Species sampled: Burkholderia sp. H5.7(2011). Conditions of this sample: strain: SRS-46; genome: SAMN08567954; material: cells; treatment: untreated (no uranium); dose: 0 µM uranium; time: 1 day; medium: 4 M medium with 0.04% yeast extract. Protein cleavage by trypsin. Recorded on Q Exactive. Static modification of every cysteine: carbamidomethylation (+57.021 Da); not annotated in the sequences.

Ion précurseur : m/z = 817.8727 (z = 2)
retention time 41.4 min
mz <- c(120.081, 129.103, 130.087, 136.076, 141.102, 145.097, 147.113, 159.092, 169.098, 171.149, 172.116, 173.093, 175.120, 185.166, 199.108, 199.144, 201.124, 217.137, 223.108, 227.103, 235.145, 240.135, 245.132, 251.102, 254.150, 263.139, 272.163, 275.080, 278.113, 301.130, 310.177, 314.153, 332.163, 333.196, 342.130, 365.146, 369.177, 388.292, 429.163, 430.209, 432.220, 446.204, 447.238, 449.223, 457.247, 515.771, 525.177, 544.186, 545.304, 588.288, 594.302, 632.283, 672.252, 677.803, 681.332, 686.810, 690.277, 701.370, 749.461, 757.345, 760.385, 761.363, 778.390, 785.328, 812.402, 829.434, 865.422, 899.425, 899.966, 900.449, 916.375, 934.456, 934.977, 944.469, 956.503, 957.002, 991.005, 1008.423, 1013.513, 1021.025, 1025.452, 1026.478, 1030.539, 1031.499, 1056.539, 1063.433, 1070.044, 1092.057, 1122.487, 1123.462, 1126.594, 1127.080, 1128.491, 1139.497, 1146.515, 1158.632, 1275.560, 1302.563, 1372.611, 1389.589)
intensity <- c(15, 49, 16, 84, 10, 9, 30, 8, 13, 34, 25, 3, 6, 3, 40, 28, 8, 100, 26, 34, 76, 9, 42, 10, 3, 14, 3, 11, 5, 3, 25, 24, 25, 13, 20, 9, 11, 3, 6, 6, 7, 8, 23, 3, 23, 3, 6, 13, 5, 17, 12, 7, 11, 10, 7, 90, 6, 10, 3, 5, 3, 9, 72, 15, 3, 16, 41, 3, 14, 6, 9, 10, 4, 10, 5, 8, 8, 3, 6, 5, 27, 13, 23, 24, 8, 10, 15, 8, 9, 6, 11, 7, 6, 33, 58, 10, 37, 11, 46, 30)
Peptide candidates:
* YVPEDSDQLMFYK (very high)
Formula: C75H107N15O24S | Error: -1.6 ppm | Intensity explained: 42% | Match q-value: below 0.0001
Ions assigned: 686.810 y11^2+, 136.076 imm Y, 235.145 a2, 1146.515 y9, 129.103 y1-18, 1372.611 y11, 245.132 b2-18, 1275.560 y10, 147.113 y1, 310.177 y2, 1031.499 y8, 457.247 y3, 342.130 int(PED), 588.288 y4, 130.087 y1-17, 829.434 y6, 120.081 imm F, 263.139 b2, 544.186 int(PEDSD), 672.252 int(PEDSDQ), 677.803 y11-18^2+, 701.370 y5, 916.375 b8-18, 429.163 int(PEDS), 812.402 y6-17